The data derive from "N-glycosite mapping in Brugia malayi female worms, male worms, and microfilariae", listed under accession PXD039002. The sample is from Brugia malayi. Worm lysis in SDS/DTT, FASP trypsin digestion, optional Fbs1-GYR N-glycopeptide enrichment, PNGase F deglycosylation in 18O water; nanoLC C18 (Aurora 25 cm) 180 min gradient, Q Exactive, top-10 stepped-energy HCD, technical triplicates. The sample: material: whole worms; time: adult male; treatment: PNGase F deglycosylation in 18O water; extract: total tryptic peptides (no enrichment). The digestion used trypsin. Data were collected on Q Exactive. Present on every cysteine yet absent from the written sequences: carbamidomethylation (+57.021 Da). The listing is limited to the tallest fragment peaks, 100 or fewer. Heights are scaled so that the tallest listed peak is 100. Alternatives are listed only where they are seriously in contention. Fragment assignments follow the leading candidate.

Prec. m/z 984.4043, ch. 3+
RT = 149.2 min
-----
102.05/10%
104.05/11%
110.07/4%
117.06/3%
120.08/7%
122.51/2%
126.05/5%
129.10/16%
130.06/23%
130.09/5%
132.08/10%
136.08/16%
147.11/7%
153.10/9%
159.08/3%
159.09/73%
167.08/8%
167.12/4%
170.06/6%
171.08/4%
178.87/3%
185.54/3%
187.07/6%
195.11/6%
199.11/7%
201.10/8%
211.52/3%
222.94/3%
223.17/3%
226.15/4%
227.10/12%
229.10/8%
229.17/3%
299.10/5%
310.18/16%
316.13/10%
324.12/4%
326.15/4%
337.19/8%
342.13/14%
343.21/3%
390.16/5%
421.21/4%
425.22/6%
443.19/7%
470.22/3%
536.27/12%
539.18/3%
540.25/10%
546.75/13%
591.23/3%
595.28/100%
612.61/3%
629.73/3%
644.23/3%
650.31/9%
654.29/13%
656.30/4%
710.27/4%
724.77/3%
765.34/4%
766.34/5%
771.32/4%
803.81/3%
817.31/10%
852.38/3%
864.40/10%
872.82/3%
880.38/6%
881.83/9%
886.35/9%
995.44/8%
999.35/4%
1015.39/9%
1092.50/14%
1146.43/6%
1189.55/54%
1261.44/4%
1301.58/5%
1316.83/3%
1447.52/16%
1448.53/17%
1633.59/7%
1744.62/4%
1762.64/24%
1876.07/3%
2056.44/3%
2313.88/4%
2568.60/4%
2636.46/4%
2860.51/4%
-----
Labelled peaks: y1 (147.11), y2 (310.18), y4 (536.27), y5 (650.31), y6 (765.34), y7 (864.40), y8 (995.44), y9 (1092.50), y9++ (546.75), y10 (1189.55), y10++ (595.28), b2 (226.15), b4 (470.22), b5 (656.30), b6 (771.32), b7 (886.35), b8 (1015.39), b9 (1146.43), b10 (1261.44), b12 (1447.52), b13 (1633.59), b13++ (817.31), b14 (1762.64), b14++ (881.83), y1-H2O (129.10), y1-NH3 (130.09), y3-H2O (421.21), y11-NH3 (1301.58), b3-H2O (337.19), b4-NH3++ (227.10), b14-H2O (1744.62), b14-H2O++ (872.82), GE-CO internal (159.08), PP-CO internal (167.12), GE internal (187.07), PP internal (195.11), PM-CO internal (201.10), PM internal (229.10), EW internal (316.13), PED-H2O internal (324.12), PPM internal (326.15), PED internal (342.13), PEY internal (390.16), PPMV internal (425.22), PMVD internal (443.19), PPMVD internal (540.25), PPMVDN internal (654.29), imm. E (102.05), imm. M (104.05), imm. Y (136.08), imm. W (159.09), b12 isotope (1448.53)
Suggested sequence: KPEDWDDEMDGEWEPPMVDNPEYK
ID confidence: 0.99
Modified residues: none | Molecular formula: C129H179N29O47S2 | Monoisotopic mass: 2950.1950 Da | Precursor error: -1.3 ppm | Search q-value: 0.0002 | Neutral mass: 2950.191 Da | Residues the ladder does not order: K1-P2, E3-D4, G11-E12, P21-E22